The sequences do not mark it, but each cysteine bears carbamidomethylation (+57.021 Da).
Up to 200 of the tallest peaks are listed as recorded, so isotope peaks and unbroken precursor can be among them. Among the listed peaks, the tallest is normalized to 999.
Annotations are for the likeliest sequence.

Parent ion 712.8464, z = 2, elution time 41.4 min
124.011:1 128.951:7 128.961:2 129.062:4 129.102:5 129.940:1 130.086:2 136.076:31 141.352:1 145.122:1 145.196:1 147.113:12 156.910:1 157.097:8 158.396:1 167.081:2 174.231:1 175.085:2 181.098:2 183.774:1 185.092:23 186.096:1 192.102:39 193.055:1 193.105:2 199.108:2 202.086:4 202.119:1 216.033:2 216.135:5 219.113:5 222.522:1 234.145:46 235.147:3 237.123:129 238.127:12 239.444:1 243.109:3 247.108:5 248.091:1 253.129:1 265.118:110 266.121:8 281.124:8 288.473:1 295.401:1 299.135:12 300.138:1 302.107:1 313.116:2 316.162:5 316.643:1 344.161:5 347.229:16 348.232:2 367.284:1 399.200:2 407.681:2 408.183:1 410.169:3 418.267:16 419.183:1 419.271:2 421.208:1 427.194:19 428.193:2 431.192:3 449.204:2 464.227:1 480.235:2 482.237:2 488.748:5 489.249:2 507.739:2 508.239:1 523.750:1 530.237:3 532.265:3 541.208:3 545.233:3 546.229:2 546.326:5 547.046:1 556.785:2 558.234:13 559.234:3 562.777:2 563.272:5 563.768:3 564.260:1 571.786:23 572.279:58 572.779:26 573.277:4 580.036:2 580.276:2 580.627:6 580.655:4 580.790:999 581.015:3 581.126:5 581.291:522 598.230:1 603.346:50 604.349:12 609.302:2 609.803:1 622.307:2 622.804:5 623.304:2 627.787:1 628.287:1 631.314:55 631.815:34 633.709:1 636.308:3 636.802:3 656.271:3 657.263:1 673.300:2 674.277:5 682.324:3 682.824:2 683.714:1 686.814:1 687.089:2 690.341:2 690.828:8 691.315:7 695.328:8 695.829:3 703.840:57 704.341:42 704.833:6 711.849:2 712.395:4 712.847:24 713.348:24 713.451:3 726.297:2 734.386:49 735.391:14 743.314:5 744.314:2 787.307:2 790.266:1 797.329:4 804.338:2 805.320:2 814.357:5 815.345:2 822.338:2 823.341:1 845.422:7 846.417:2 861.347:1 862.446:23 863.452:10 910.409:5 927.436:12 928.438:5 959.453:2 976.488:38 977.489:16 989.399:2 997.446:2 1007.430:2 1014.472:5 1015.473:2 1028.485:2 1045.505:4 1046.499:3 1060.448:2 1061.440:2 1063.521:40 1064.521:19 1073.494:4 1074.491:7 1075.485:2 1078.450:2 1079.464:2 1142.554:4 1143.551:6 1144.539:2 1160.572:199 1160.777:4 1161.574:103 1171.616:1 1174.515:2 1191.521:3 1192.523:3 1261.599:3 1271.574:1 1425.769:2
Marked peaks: 147.113 y1, 234.145 y2, 347.229 y3, 418.267 y4, 546.326 y5, 603.346 y6, 734.386 y7, 862.446 y8, 976.488 y9, 488.748 y9(2+), 1063.521 y10, 532.265 y10(2+), 1160.572 y11, 580.790 y11(2+), 631.314 y12(2+), 265.118 b2, 449.204 b4, 822.338 b7, 1007.430 b9, 129.102 y1-H2O, 130.086 y1-NH3, 216.135 y2-H2O, 845.422 y8-NH3, 959.453 y9-NH3, 480.235 y9-NH3(2+), 1045.505 y10-H2O, 523.750 y10-NH3(2+), 1142.554 y11-H2O, 1143.551 y11-NH3, 571.786 y11-H2O(2+), 572.279 y11-NH3(2+), 622.307 y12-H2O(2+), 622.804 y12-NH3(2+), 247.108 b2-H2O, 344.161 b3-H2O, 431.192 b4-H2O, 545.233 b5-H2O, 673.300 b6-H2O, 674.277 b6-NH3, 804.338 b7-H2O, 805.320 b7-NH3, 1060.448 b10-H2O, 1061.440 b10-NH3, 1174.515 b11-NH3, 237.123 a2, 421.208 a4, 703.840 prec-H2O(2+), 712.847 prec(2+), 157.097 int PS-CO, 167.081 int PS-H2O, 181.098 int TP-H2O, 185.092 int PS, 199.108 int TP, 243.109 int NQ, 281.124 int PSN-H2O, 299.135 int PSN, 427.194 int PSNQ, 558.234 int PSNQM, 136.076 Y immonium, 186.096 int PS isotope, 235.147 y2 isotope, 238.127 a2 isotope, 266.121 b2 isotope, 300.138 int PSN isotope, 348.232 y3 isotope, 419.271 y4 isotope, 428.193 int PSNQ isotope, 489.249 y9(2+) isotope, 559.234 int PSNQM isotope, 572.779 y11-NH3(2+) isotope, 573.277 y11-NH3(2+) 2nd isotope, 581.291 y11(2+) isotope, 604.349 y6 isotope, 623.304 y12-NH3(2+) isotope, 631.815 y12(2+) isotope, 704.341 prec-H2O(2+) isotope, 713.348 prec(2+) isotope, 735.391 y7 isotope, 823.341 b7 isotope, 863.452 y8 isotope, 977.489 y9 isotope, 1046.499 y10-H2O isotope, 1064.521 y10 isotope, 1161.574 y11 isotope
ID: YTPSNQMGQALSK
Conf.: 99%
PTMs: none
Elemental formula: C60H97N17O21S
Theoretical neutral mass: 1423.6766 Da
Precursor error: +1.2 ppm
Intensity explained: 90%
Bond coverage: 12 of 12
Source protein: Pre-mRNA-processing protein 45 (prp45, Q09882)
Neutral mass: 1423.678 Da
Stretches of unproven order: none

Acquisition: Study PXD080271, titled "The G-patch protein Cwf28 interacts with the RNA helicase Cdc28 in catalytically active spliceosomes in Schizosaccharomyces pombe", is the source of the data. Organism: Schizosaccharomyces pombe. Experimental condition: strain: h- cwf28-TAP::KanMX4; genotype: Cwf28 C-terminally TAP-tagged; material: tandem affinity purification eluate from cells; treatment: bait: Cwf28-TAP; medium: YE + 5S, 32 °C; extract: tandem affinity purification, tryptic digest. Digestion enzyme: trypsin. The peptide ions were fragmented by HCD; the mass spectrometer was LTQ Orbitrap Elite.